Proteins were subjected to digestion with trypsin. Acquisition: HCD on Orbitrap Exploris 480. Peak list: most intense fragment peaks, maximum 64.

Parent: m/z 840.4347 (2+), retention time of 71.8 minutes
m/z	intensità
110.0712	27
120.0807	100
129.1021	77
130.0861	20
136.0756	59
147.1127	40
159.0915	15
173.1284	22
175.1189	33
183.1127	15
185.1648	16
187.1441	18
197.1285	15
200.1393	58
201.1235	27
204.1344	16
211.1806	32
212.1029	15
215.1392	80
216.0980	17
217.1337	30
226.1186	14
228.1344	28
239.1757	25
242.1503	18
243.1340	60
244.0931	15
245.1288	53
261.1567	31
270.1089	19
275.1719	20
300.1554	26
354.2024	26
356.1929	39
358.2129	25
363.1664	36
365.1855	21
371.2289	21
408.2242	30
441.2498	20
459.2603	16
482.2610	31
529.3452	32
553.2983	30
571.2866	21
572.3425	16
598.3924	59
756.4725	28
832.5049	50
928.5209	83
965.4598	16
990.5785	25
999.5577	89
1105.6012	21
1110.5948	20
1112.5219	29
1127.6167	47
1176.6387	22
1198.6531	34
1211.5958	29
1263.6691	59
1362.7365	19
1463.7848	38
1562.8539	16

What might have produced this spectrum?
{"NIQIVFEEGLENFK": "99%"}

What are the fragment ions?
m/z 120.0807: imm F
m/z 129.1021: y_1-H2O
m/z 200.1393: a_2
m/z 147.1127: y_1
m/z 356.1929: b_3
m/z 408.2242: y_3
m/z 1112.5219: y_9
m/z 1211.5958: y_10
m/z 228.1344: b_2
m/z 130.0861: y_1-NH3
m/z 965.4598: y_8

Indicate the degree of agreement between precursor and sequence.
With a calculated m/z of 840.4356, the error comes to -1.1 ppm.